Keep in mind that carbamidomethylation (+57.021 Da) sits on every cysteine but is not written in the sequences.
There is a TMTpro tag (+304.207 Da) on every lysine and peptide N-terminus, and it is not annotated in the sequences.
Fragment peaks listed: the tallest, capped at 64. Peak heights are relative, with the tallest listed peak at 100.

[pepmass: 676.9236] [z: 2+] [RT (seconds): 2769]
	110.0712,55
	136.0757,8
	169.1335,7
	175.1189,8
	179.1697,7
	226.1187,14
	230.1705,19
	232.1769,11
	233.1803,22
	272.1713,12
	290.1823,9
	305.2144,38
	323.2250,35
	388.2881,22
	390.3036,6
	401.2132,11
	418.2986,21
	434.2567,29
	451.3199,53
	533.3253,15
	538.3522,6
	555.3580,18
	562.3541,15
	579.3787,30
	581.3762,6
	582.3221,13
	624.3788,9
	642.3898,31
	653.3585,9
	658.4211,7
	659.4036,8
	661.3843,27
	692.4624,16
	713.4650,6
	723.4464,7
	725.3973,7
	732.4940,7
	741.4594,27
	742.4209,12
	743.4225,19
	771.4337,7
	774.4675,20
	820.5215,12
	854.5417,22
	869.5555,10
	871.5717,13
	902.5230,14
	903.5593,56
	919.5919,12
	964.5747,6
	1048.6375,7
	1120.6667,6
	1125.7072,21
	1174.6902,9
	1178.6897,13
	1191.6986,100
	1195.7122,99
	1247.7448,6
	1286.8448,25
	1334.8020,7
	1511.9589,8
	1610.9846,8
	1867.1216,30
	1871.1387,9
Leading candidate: LADGLQK (40%); ELNLAGK (20%); anything else (40%)
Precursor neutral mass: 1351.833 Da
Fragment ions, assuming the first: 451.3199 -> y1 | 305.2144 -> tag ion | 579.3787 -> y2 | 661.3843 -> b4 | 418.2986 -> b1 | 774.4675 -> b5 | 692.4624 -> y3 | 562.3541 -> y2-NH3 | 902.5230 -> b6 | 390.3036 -> a1

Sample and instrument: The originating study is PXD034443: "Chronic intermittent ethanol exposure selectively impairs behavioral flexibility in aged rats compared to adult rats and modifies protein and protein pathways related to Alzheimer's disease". organism=Rattus norvegicus. Recorded for this sample: material: hippocampus; time: aged (70 weeks old at start); tmt mix: ethanol gavage and water gavage rats; fraction: 3. Cleaved with trypsin. Instrument for these spectra: Q Exactive HF.